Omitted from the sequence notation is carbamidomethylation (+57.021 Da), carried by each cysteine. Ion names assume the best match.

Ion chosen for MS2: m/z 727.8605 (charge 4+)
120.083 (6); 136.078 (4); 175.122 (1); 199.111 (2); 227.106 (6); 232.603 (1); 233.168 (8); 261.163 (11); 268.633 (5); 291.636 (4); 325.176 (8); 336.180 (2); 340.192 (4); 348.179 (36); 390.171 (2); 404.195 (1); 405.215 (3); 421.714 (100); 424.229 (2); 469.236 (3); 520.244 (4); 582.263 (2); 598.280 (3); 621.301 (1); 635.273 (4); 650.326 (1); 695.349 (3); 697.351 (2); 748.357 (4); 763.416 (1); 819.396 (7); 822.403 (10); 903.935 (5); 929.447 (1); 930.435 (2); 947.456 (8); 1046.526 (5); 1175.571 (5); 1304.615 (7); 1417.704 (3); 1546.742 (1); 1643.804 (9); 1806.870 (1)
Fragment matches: 175.12 is y1 | 405.22 is y3 | 520.24 is y4 | 635.27 is y5 | 748.36 is y6 | 819.40 is y7 | 947.46 is y8 | 1046.53 is y9 | 1175.57 is y10 | 1304.62 is y11 | 1417.70 is y12 | 1546.74 is y13 | 1643.80 is y14 | 822.40 is y14++ | 1806.87 is y15 | 903.94 is y15++ | 929.45 is y8-H2O | 930.44 is y8-NH3 | 199.11 is int PE-CO | 227.11 is int PE | 233.17 is int IF-CO | 261.16 is int IF | 340.19 is int PEI | 390.17 is int YPE | 424.23 is int IFY | 469.24 is int PEIE | 598.28 is int PEIEE | 697.35 is int PEIEEV | 120.08 is immonium F | 136.08 is immonium Y
Proposed sequence: (+42.01)-QLICERIFYPEIEEVQALDDTER
Certainty: 0.99
Elemental formula: C127H198N32O44S
Precursor mass error: +5.8 ppm
From protein: Deoxyuridine 5'-triphosphate nucleotidohydrolase, mitochondrial (DUT, P33316)
Protein's organism: Homo sapiens

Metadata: Species sampled: Homo sapiens. The fragments were produced by HCD.